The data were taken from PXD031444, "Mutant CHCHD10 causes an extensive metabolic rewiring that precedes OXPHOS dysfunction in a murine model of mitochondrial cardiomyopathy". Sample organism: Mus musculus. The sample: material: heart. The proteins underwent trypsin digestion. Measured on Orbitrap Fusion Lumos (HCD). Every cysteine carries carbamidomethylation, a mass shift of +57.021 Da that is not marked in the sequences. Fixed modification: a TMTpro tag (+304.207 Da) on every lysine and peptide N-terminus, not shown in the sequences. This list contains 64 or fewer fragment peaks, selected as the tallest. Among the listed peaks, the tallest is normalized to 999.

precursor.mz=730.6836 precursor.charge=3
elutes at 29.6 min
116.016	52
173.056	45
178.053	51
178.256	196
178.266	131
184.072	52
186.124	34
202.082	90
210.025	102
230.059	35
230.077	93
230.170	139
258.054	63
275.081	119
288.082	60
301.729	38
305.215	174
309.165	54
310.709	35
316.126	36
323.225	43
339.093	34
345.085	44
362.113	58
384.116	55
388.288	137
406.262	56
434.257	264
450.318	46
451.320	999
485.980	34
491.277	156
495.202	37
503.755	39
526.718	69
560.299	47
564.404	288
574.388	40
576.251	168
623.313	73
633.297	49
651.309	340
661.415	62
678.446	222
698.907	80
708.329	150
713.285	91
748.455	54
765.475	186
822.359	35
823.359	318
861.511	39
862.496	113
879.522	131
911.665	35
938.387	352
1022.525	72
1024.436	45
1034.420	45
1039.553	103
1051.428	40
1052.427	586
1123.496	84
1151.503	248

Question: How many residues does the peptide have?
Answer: It has 14 residues.

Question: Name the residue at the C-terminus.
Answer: Lysine (K).

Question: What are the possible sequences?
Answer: EGCGDDNVCNSNLK
Match confidence: almost certain

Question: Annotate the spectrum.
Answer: y1 at 451.320, y2 at 564.404, y3 at 678.446, y4 at 765.475, y5 at 879.522, y6 at 1039.553, b1 at 434.257, b2 at 491.277, b3 at 651.309, b4 at 708.329, b5 at 823.359, b6 at 938.387, b7 at 1052.427, b8 at 1151.503, y3-NH3 at 661.415, y4-NH3 at 748.455, y5-H2O at 861.511, y5-NH3 at 862.496, y6-NH3 at 1022.525, b3-H2O at 633.297, b7-H2O at 1034.420, a1 at 406.262, a3 at 623.313, a7 at 1024.436, a8 at 1123.496, internal GD at 173.056, internal NS-H2O at 184.072, internal NS at 202.082, internal DN at 230.077, internal CN at 275.081, internal GDD at 288.082, internal NSN at 316.126, internal CNS at 362.113, tag ion at 305.215

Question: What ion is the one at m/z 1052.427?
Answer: The annotation at m/z 1052.427 is b7, which stands for the first 7 residues (EGCGDDN), charge 1+.

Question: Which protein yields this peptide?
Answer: Integrin alpha-6 (Itga6, Q61739), residues 624 to 637; number of other genes with the same peptide: 1.

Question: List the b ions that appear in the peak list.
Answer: b1, b2, b3, b4, b5, b6, b7 and b8.

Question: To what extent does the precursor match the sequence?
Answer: The m/z calculates to 730.6852, so the error is -2.2 ppm.